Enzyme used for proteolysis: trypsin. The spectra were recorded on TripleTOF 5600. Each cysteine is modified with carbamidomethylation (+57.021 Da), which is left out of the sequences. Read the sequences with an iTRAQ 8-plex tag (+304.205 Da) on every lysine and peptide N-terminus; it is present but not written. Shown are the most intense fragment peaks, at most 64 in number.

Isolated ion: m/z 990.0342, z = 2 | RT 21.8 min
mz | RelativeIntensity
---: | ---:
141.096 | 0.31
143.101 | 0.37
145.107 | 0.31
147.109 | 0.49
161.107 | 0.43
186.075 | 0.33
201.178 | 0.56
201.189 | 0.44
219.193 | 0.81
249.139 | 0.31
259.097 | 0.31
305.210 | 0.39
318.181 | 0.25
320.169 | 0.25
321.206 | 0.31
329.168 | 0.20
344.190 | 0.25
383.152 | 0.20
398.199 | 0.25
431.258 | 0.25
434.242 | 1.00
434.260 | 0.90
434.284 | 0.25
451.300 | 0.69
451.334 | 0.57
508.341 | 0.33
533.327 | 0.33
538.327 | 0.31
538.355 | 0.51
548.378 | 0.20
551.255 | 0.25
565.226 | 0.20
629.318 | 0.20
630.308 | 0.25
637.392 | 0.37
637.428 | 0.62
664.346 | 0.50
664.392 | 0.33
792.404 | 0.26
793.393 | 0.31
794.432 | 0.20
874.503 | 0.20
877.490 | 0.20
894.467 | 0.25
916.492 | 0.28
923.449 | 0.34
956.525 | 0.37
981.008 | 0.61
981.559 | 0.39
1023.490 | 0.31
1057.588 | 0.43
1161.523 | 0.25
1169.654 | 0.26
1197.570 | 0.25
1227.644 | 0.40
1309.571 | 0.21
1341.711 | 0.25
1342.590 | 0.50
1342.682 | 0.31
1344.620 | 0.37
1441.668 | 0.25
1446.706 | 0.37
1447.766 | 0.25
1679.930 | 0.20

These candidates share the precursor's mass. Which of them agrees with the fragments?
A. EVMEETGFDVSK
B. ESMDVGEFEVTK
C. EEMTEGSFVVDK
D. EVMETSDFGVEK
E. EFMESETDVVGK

A, that is, EVMEETGFDVSK.

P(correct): 99%
Peaks accounted for:
mz,ion
305.210,cleaved tag
434.260,b1
434.284,y1-NH3
533.327,b2
538.355,y2
637.428,y3
793.393,b4
956.525,y6
981.008,p-H2O++
1023.490,b6
1057.588,y7
1342.590,b9
1441.668,b10
1446.706,y10